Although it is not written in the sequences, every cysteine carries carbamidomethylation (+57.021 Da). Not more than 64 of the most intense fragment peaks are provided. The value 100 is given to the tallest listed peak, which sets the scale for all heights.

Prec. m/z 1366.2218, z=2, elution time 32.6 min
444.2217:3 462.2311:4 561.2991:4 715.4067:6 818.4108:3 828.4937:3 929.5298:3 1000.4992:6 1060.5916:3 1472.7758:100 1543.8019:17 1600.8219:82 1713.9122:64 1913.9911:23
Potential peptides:
- GVSFAVADASILGAPVESMTLNQQVVK	fairly high
Modified residues: none | Formula: C120H199N31O39S | Precursor mass error: +1.0 ppm | Intensity explained: 93% | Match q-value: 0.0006
Fragment assignments:
444.2217 → b5-H2O
462.2311 → b5
561.2991 → b6
715.4067 → y6
818.4108 → b9
828.4937 → y7
929.5298 → y8
1000.4992 → b11-H2O
1060.5916 → y9
1472.7758 → y13
1543.8019 → y14
1600.8219 → y15
1713.9122 → y16

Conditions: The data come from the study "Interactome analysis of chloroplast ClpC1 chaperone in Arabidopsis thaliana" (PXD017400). This one is from Arabidopsis thaliana. The sample: material: rosette leaf, StrepTactin affinity eluate. The proteins underwent trypsin digestion. Acquired on Q Exactive.